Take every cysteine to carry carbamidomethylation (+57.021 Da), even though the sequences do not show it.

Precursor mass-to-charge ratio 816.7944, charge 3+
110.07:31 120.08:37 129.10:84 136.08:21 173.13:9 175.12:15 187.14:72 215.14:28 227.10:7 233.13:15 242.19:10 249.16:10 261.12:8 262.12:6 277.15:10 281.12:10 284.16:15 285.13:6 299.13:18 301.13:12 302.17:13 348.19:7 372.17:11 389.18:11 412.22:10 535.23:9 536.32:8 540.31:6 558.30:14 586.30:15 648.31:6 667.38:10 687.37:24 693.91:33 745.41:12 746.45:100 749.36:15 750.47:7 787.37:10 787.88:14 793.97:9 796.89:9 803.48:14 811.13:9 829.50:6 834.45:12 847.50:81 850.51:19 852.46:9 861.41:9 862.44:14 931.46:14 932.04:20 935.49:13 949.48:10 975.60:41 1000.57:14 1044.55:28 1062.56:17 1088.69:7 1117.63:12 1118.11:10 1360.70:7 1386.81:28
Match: TISFHYLSLPSNLKTPITLFR (confident, 99%)
Chemical formula: C116H182N28O30
Monoisotopic mass: 2447.3577 Da
Mass error: +1.5 ppm
Precursor neutral mass: 2447.361 Da
Residues whose order the peaks leave open: T1-I2, P10-N12, P16-I17, T18-F20
Marked peaks:
110.07	immonium H
120.08	immonium F
136.08	immonium Y
175.12	y1
187.14	a2
215.14	b2
242.19	internal-LK
249.16	internal-YL-28
277.15	internal-YL
281.12	internal-PSN-18
284.16	b3-18
285.13	internal-FH
299.13	internal-PSN
301.13	internal-HY
302.17	b3
348.19	internal-ISF
372.17	internal-SFH
412.22	internal-LPSN
535.23	internal-SFHY
536.32	y4
540.31	internal-PSNLK
558.30	a5
586.30	b5
693.91	y12(2+)
745.41	y19(3+)
746.45	y6
749.36	b6
793.97	y14(2+)
829.50	y7-18
834.45	a7
847.50	y7
850.51	y15(2+)
862.44	b7
931.46	b8-18
932.04	y16(2+)
949.48	b8
975.60	y8
1000.57	y17(2+)
1044.55	b9-18
1062.56	b9
1088.69	y9
1117.63	y19(2+)
1360.70	b12
1386.81	y12

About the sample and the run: The sample was obtained from Homo sapiens. Sample conditions: material: urine; clinical group: healthy; extract: protein fraction (ultrafiltration retentate, digested); fraction: fraction 7-9; method: LC-MS/MS, Q Exactive. Fragmentation was done with HCD.